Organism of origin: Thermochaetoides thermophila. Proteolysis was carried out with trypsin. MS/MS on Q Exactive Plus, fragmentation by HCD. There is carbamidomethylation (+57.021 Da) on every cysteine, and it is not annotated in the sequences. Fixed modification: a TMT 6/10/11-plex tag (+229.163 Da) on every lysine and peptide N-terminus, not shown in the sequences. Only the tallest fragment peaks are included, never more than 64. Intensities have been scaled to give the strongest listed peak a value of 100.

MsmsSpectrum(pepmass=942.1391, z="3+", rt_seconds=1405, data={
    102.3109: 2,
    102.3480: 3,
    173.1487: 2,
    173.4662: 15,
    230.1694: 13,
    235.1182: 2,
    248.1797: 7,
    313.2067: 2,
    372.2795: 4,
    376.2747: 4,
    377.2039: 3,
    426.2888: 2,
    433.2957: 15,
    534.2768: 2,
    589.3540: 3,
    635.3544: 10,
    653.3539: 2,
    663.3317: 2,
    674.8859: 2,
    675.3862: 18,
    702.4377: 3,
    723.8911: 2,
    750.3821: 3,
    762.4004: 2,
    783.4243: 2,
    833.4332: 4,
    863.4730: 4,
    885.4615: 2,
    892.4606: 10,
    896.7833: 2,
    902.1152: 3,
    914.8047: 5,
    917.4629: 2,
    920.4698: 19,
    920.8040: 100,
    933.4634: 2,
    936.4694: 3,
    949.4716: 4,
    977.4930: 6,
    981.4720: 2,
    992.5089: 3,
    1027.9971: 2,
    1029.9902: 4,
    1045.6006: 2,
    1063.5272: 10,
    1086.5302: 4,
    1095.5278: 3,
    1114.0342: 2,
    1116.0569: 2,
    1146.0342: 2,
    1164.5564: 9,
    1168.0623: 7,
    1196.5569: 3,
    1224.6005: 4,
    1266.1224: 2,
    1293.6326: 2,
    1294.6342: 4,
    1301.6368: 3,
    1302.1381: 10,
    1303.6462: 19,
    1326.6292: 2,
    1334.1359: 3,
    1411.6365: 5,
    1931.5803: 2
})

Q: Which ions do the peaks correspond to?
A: y1 376.2747, y2 433.2957, y4 635.3544, y5 750.3821, y6 863.4730, y7 992.5089, y8^2 675.3862, y10^2 783.4243, y12^2 892.4606, y14^2 1029.9902, y15^2 1086.5302, y16^2 1168.0623, y17^2 1224.6005, b1 377.2039, b3 653.3539, b12^2 981.4720, b14^2 1095.5278, b16^2 1196.5569, y9-18^2 723.8911, b2-64 426.2888, b3-64 589.3540, b4-64 702.4377, b6-64 977.4930, b10-64 1411.6365, parent-64^3 920.8040, parent-17^3 936.4694, whole tag 230.1694

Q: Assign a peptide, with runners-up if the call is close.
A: M[+15.9949]IYICDSMTDKELDSDGK
Probability: 99%
Runners-up: n/a

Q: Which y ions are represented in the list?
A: y1, y2, y4, y5, y6, y7, y8, y10, y12, y14, y15, y16 and y17.